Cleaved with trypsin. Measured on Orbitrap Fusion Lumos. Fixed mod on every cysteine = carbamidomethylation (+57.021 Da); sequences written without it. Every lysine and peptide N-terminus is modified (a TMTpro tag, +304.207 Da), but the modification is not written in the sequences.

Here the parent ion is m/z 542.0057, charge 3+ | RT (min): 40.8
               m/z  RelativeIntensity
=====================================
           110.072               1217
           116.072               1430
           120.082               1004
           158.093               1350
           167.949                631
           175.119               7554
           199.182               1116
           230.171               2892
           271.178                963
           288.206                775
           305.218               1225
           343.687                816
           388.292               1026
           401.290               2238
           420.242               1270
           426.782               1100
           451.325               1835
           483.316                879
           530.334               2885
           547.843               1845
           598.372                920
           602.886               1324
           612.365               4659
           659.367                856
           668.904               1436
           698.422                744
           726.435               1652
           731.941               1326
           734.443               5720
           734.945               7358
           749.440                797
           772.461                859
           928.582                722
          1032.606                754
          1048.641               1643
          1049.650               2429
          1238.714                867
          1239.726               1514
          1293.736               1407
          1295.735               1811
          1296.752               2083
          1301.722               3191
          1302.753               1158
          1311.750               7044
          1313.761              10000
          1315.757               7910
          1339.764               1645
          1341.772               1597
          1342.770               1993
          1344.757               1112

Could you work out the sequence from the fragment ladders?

Given a precursor m/z of 542.0057 and a charge of 3+, the neutral mass equals 1622.995 Da.

Starting from water plus a proton (19.018), the y series reads from the C-terminus:
y1 175.119: +156.101 = R
y2 288.206: +113.087 = L/I
y3 401.290: +113.084 = L/I
y4 530.334: +129.044 = E
y5 659.367: +129.033 = E
y6 772.461: +113.094 = L/I
From: last y ion; to: whole peptide (MH+); difference: 851.54 = a gap that fits D + K(+304.21), after taking off the terminal +304.21 (order open)

Partial sequence: (851.54 Da)LEELLR. Any L could be I.

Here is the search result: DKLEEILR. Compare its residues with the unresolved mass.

- (tmtpro)-DK(tmtpro): calculated 851.536, observed 851.54
The whole peptide comes to 1622.985 Da, against 1622.995 measured.

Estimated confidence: 0.98
Ion assignments: y1-NH3+ at 158.093, y1+ at 175.119, y2-NH3+ at 271.178, y2+ at 288.206, intact tag at 305.218, y3+ at 401.290, b1+ at 420.242, b2++ at 426.782, b3++ at 483.316, y4+ at 530.334, b4++ at 547.843, y7++ at 602.886, b5++ at 612.365, y5+ at 659.367, b6++ at 668.904, y6+ at 772.461